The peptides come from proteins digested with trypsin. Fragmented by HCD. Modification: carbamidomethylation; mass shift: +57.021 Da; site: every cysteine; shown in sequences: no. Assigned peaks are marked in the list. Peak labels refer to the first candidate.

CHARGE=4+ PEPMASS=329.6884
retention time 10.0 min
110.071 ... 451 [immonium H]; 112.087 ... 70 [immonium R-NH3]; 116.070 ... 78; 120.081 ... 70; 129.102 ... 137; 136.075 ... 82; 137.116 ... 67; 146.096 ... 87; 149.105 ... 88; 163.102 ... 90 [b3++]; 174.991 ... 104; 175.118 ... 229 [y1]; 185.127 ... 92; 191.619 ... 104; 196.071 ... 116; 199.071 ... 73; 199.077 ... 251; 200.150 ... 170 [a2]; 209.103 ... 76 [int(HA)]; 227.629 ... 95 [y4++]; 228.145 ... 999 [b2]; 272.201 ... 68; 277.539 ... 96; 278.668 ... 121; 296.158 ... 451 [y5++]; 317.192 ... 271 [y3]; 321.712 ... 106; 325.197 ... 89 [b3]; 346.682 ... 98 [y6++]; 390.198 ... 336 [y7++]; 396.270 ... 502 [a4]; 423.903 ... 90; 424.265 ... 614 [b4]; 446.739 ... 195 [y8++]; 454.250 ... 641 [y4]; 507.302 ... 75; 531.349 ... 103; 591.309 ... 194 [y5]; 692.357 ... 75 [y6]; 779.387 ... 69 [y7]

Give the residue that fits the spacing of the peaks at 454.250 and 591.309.
That is a gap of 137.059, so it matches histidine (H) (residue mass 137.059).

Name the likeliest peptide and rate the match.
RAPVLSTHHAAR
Reliability: 99%

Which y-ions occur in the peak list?
y1, y3, y4, y5, y6, y7 and y8.

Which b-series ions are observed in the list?
b2, b3 and b4.